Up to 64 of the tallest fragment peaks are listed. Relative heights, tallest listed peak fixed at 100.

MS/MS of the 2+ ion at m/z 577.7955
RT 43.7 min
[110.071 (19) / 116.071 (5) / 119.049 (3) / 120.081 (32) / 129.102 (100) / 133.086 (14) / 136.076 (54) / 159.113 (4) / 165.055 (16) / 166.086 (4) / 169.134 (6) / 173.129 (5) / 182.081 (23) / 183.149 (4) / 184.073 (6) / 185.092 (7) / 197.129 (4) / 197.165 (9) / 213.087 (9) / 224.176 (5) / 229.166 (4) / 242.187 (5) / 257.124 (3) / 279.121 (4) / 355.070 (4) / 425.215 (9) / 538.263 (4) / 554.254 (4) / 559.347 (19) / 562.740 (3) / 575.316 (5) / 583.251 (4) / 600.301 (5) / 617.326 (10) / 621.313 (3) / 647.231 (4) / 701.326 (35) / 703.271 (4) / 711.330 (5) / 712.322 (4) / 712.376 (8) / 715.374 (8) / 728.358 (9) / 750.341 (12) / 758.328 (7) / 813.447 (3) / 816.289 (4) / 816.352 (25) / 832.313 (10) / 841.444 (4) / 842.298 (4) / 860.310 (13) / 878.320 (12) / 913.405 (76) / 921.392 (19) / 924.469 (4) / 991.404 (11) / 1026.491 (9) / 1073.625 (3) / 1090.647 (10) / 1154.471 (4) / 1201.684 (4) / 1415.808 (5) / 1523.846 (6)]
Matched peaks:
| m/z | ion |
|---|---|
| 182.081 | y1 |
| 425.215 | y3 |
| 554.254 | y4 |
| 701.326 | y5 |
| 816.352 | y6 |
| 913.405 | y7 |
| 1026.491 | y8 |
| 242.187 | b2 |
| 224.176 | b2-H2O |
| 120.081 | imm. F |
| 136.076 | imm. Y |
Peptide: KLPDFESRY [confident]
Molecular formula: C53H79N13O16
Matched intensity: 37%
Backbone bonds with an ion: 7 of 8
Protein's organism: Homo sapiens
Observed mass: 1153.576 Da
Residues whose order the peaks leave open: S7-R8

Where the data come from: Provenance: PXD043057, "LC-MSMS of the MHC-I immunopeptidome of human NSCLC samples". The material is from Homo sapiens. Experimental condition: material: lung tumor tissue; clinical group: non-small cell lung carcinoma; extract: MHC class I immunoprecipitation (W6/32), eluted peptides. Digestion protocol: none (no protease). Instrument: orbitrap.